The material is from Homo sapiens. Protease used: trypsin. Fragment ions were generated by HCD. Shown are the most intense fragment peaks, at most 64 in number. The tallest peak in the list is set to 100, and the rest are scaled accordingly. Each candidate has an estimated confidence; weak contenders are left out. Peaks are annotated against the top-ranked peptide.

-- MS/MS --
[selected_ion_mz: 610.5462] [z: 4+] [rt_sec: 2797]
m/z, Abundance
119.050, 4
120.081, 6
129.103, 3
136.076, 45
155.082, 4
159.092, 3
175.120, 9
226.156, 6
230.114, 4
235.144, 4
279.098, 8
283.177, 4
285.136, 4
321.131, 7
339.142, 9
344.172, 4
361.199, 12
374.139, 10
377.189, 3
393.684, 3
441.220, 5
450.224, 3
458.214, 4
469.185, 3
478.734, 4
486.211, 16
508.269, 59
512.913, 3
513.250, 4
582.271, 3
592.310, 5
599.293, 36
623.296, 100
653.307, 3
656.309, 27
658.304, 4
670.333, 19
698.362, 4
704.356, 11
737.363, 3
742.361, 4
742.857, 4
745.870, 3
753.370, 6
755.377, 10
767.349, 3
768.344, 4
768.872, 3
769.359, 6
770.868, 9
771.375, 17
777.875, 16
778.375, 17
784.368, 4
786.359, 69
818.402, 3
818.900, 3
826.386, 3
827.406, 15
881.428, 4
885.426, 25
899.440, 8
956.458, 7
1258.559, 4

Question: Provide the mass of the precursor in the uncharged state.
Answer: Evaluating 4 × (m/z − 1.00728) gives 2438.156 Da.

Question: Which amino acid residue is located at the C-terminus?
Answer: Arginine, R.

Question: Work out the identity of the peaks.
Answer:
mz,ion
623.296,y4
786.359,y5
508.269,y3
136.076,Y immonium
599.293,b5
885.426,y6
670.333,b6
771.375,b7
778.375,b14++ M+1
486.211,b4
777.875,b14++
827.406,b15++
361.199,y2
704.356,b13++
374.139,int PEM(+15.99)
175.120,y1
770.868,y12++
339.142,b3
279.098,int YD
899.440,b8
956.458,b9
321.131,b3-H2O
753.370,b7-H2O
769.359,b14-NH3++
226.156,int PK
120.081,F immonium
441.220,b8-H2O++
742.857,y11++ M+1
1258.559,y9
881.428,b8-H2O
742.361,y11++
344.172,y2-NH3
283.177,int GPK
458.214,a4
478.734,b9++
155.082,int GP
230.114,int TQ
285.136,int HF
768.344,y5-H2O
582.271,b5-NH3
818.900,b15-NH3++
826.386,y13-NH3++
377.189,b7-H2O++
393.684,y5++
653.307,b6-NH3
768.872,b14-H2O++
450.224,b8++
469.185,b4-NH3
818.402,b15-H2O++
159.092,W immonium

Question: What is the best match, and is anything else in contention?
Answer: SNHFIATQGPKPEM(+15.99)VYDFWR, 0.99

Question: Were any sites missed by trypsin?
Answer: None.